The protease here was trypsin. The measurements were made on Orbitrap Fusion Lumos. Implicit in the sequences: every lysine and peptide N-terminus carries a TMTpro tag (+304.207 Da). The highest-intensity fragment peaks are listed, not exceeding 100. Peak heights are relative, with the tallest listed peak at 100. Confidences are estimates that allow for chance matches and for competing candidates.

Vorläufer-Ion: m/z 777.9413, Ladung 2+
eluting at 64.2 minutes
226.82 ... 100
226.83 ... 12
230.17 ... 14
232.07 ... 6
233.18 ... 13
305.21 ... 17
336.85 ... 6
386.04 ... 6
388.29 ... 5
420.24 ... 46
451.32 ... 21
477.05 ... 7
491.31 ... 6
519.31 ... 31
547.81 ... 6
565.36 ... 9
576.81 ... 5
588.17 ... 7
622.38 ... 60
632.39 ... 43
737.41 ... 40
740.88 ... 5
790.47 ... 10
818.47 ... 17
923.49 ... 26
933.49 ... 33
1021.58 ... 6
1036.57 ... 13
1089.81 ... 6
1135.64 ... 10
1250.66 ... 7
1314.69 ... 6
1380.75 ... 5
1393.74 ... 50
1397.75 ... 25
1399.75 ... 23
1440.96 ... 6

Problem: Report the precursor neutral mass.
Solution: 1553.868 Da, from (m/z − 1.00728) × 2.

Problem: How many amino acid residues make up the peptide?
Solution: 8 residues.

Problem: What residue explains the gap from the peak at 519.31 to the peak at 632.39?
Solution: Between the peaks lies a gap of 113.08, matching leucine or isoleucine (L/I), for which the residue mass is 113.08.

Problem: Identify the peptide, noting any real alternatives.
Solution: DVIWN[Deamidated]GNK
Estimated confidence: 0.99

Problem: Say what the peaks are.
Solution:
tag ion	305.21
b(1)+	420.24
y(1)+	451.32
a(2)+	491.31
b(2)+	519.31
y(2)+	565.36
y(3)+	622.38
b(3)+	632.39
y(4)+	737.41
a(4)+	790.47
b(4)+	818.47
y(5)+	923.49
b(5)+	933.49
y(6)+	1036.57
y(7)+	1135.64

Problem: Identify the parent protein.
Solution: UvrABC system protein A (uvrA, Q6MRC9), residues 399 to 406.

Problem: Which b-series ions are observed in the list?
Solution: b1, b2, b3, b4 and b5.